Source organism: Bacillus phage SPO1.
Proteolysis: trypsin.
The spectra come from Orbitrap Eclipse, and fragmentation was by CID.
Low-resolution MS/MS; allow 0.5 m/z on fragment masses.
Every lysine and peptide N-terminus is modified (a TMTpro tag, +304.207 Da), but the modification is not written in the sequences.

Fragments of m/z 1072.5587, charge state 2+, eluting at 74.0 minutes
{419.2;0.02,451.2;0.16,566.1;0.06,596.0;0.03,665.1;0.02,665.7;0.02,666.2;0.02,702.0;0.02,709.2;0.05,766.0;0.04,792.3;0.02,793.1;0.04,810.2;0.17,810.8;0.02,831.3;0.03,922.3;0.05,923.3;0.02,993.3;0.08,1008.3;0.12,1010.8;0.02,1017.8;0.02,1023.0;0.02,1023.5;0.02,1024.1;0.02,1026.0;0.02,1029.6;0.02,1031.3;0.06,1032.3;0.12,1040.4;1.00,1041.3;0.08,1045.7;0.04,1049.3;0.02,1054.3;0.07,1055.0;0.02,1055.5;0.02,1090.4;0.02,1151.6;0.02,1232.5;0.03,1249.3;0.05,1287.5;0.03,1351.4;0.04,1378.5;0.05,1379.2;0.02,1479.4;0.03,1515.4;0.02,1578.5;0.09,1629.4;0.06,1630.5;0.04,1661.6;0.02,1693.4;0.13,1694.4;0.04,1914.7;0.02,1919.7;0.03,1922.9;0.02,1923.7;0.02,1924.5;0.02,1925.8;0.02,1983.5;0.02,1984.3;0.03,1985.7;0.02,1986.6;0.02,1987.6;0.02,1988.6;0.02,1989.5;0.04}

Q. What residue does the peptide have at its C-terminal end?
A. Lysine [K].

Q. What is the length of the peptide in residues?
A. 13 amino acid residues.

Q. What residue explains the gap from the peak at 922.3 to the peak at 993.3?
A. Peak-to-peak difference 71.0; matches alanine (A), residue mass 71.0.

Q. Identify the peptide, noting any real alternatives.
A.
1) NM(+15.99)SIEQQAEQVDK, high, 99%

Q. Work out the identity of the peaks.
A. y(1) = 451.2 | y(3) = 665.1 | b(4) = 766.0 | y(4) = 793.1 | y(5) = 922.3 | y(5) isotope = 923.3 | y(6) = 993.3 | y(8)-17 = 1232.5 | y(8) = 1249.3 | b(9) = 1351.4 | y(9) = 1378.5 | b(10) = 1479.4 | y(11) or b(11) = 1578.5 | b(12) = 1693.4 | b(12) isotope = 1694.4

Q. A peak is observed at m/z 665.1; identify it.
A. The identity of the m/z 665.1 peak is y(3): the last 3 residues (VDK), charge 1+.

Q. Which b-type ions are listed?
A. b4, b9, b10 and b12.

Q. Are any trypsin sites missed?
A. There are none.